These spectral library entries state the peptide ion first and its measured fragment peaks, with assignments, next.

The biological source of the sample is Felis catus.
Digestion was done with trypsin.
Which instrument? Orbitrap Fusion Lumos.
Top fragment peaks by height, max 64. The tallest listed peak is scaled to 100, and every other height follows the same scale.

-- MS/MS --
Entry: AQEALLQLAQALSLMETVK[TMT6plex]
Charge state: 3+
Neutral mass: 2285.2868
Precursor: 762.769
m/z	Rel. Int.	ion
104.053	9	imm(M)
104.689	5
104.808	5
106.157	5
106.368	5
120.080	9
136.075	13
140.970	7
169.133	10
172.108	8	a2
183.076	14	b2-NH3
183.112	8
185.129	12	internal-AL
200.103	33	b2
230.170	24	intact tag
242.150	18	internal-LQ
261.090	10	internal-ME
300.338	9
313.187	9	internal-QLA
313.986	8
326.115	8
329.147	12	b3
342.582	8
375.273	12
376.276	100	y1
400.181	11	b4
441.246	10	internal-QLAQ
460.818	9
468.244	12
473.329	21
475.344	56	y2
495.258	11	b5-H2O
513.268	20	b5
528.849	9
575.387	9
576.392	79	y3
626.351	19	b6
666.728	10
705.433	82	y4
734.416	10
737.373	10	b7-NH3
754.414	10	b7
818.459	10	y5-H2O
836.473	46	y5
843.441	19
867.491	20	b8
938.532	13	b9
942.513	11
949.556	16	y6
950.505	9
1018.579	11	y7-H2O
1036.594	37	y7
1137.626	21	b11
1142.464	11
1208.384	9
1654.487	10
1942.165	11
ID confidence: confident, 99%

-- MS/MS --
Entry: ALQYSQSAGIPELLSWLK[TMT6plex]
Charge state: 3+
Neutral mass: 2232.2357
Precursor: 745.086
m/z	Rel. Int.	ion
101.071	18	imm(Q)
102.055	5	imm(E)
103.003	5
108.454	5
110.071	11
114.280	5
120.081	30
123.743	6
133.987	9
136.075	21	imm(Y)
143.118	8
145.892	7
148.198	9
148.206	12
148.214	12
148.223	24
148.231	36
148.250	34
148.258	22
148.267	15
148.275	11
148.300	7
148.454	6
151.414	7
157.133	13	a2
159.092	32	imm(W)
175.119	17
178.239	16
185.128	10	b2
199.108	14	internal-PE-CO
226.994	9
227.103	55	internal-PE
230.170	28	intact tag
246.124	11
277.620	9
313.187	13	b3
323.761	8
326.338	10
329.711	10	y3-NH3 2+
340.187	31	internal-IPE
366.687	11
376.276	100	y1
384.512	11
489.360	96	y2
517.274	15
545.098	11
555.411	9
594.564	9
675.439	45	y3
686.445	11
741.380	10
762.471	98	y4
778.384	11
818.855	9
875.551	15	y5
906.431	30	b9
1019.517	23	b10
1214.733	22	y8
1569.606	11
ID confidence: confident, 99%

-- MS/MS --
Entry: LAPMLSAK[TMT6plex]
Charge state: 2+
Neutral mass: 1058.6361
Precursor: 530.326
m/z	Rel. Int.	ion
104.053	2	imm(M)
110.071	4
115.087	1
120.081	4
143.118	2
153.102	19
157.133	4	a2
167.081	1
171.113	3
175.119	4
178.240	1
185.129	3	b2
195.088	1
201.095	2
201.105	44	internal-PM-CO
201.122	2	internal-LS
217.137	5	internal-ML-CO
229.100	52	internal-PM
230.170	14	intact tag
245.132	2	internal-ML
246.127	2
282.182	3	b3
300.138	3	internal-APM
337.225	2
342.185	13	internal-PML
344.213	2
375.376	1
376.276	31	y1
385.226	2	a4
411.207	3
413.221	3	b4
429.220	2	internal-PMLS
429.259	5	y6-H2O 2+
433.297	2
438.265	22	y6 2+
447.313	30	y2
458.285	2
459.276	4
490.319	2
498.316	1
502.281	2
502.322	3
503.339	1
516.334	3	y3-H2O
521.838	2
534.345	100	y3
603.399	3
618.362	2
629.419	4	y4-H2O
647.429	94	y4
716.416	4
717.440	2
744.439	2
765.410	2
778.469	38	y5
817.475	2
818.479	4
857.522	2
875.521	11	y6
888.521	2
889.517	5
901.562	3
905.578	1
960.554	4
ID confidence: confident, 99%

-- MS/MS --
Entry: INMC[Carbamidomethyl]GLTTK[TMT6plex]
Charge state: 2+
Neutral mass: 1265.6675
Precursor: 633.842
m/z	Rel. Int.	ion
100.729	2
104.053	5	imm(M)
110.071	5
113.995	2
124.259	2
133.043	3	imm(C(cam))
135.377	2
136.075	5
149.074	7
169.133	4
170.092	2
175.118	5
175.827	2
178.240	5
183.112	4
200.139	6	a2
211.107	6	b2-NH3
218.059	5	internal-C[Carbamidomethyl]G
218.095	5
228.134	51	b2
230.170	19	intact tag
234.535	3
254.223	3
258.090	4
264.083	5	internal-MC[Carbamidomethyl]-CO
265.909	3
266.149	3
275.052	5
288.203	5
292.078	6	internal-MC[Carbamidomethyl]
296.396	3
303.148	3
330.276	3
331.143	10	internal-C[Carbamidomethyl]GL
342.149	3	b3-NH3
349.100	10	internal-MC[Carbamidomethyl]G
359.174	15	b3
376.275	36	y1
406.122	4	internal-NMC[Carbamidomethyl]
427.238	4
434.188	4
445.751	4	y6-H2O 2+
457.294	4
477.323	52	y2
560.357	5	y3-H2O
576.227	4	b5
578.370	100	y3
602.362	17
615.406	3
691.455	23	y4
730.466	6	y5-H2O
748.475	85	y5
810.395	3
850.451	4
890.495	5	y6-H2O
908.506	56	y6
979.494	7
1039.546	21	y7
1108.558	8
1112.578	5
1164.557	16
ID confidence: confident, 99%